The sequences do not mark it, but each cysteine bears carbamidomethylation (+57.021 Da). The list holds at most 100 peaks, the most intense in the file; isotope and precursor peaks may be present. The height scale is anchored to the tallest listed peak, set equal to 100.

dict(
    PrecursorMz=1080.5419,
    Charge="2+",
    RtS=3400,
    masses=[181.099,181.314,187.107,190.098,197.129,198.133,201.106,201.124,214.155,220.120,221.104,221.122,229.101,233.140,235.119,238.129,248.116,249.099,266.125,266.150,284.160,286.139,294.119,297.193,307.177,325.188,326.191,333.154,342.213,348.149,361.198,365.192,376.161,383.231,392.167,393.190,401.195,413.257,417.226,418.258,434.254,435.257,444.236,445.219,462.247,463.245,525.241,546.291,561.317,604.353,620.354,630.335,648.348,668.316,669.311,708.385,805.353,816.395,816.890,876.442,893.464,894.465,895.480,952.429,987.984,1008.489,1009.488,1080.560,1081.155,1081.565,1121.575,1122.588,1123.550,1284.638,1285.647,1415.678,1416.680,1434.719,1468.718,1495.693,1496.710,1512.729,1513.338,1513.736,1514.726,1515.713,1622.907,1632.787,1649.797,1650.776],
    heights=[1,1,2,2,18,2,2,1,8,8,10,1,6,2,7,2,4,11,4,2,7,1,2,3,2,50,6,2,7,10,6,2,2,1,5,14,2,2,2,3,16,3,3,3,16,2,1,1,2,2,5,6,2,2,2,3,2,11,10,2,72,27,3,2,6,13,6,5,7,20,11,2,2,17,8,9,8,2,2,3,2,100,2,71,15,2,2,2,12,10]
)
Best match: SVPVQHPMYIDGQFVTWR
Posterior probability: 99%
Molecular formula: C100H146N26O26S
Monoisotopic mass: 2159.0622 Da
Error: +3.2 ppm
Matched intensity: 72%
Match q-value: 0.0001
Observed mass: 2159.069 Da
Residues the ladder does not order: S1-V2, G12-Q13, W17-R18
Matched peaks:
1512.729 → y(12)
893.464 → y(7)
1513.736 → y(12) isotope
325.188 → internal-PVQ
894.465 → y(7) isotope
197.129 → internal-VP
1284.638 → y(10)
462.247 → y(3)
1008.489 → y(8)
1649.797 → y(13)
816.395 → y(13)-H2O 2+
1121.575 → y(9)
816.890 → y(13)-H2O 2+ isotope
1415.678 → y(11)
1416.680 → y(11) isotope
1285.647 → y(10) isotope
284.160 → b(3)
235.119 → internal-HP
630.335 → b(6)-H2O
361.198 → y(2)
1009.488 → y(8) isotope
229.101 → internal-PM
326.191 → internal-PVQ isotope
392.167 → internal-PMY
620.354 → a(6)
266.125 → internal-QH
445.219 → y(3)-NH3
708.385 → y(5)
444.236 → y(3)-H2O
1495.693 → y(12)-NH3
238.129 → internal-QH-CO
876.442 → b(8)
201.106 → internal-PM-CO
365.192 → internal-VQH
187.107 → b(2)
561.317 → y(4)
648.348 → b(6)
333.154 → internal-GQF
266.150 → b(3)-H2O
198.133 → internal-VP isotope
383.231 → b(4)
201.124 → internal-VT
286.139 → internal-IDG

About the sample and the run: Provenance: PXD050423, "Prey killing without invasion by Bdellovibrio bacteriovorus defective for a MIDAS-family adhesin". Conditions of this sample: organism: Escherichia coli prey with Bdellovibrio bacteriovorus predator; strain: B. bacteriovorus HD100 Δbd0875 on E. coli S17-1; material: empty bdelloplasts enriched by Percoll gradient; genotype: predator deletion of bd0875 (MIDAS adhesin). enzyme=trypsin. Instrument: Q Exactive, HCD.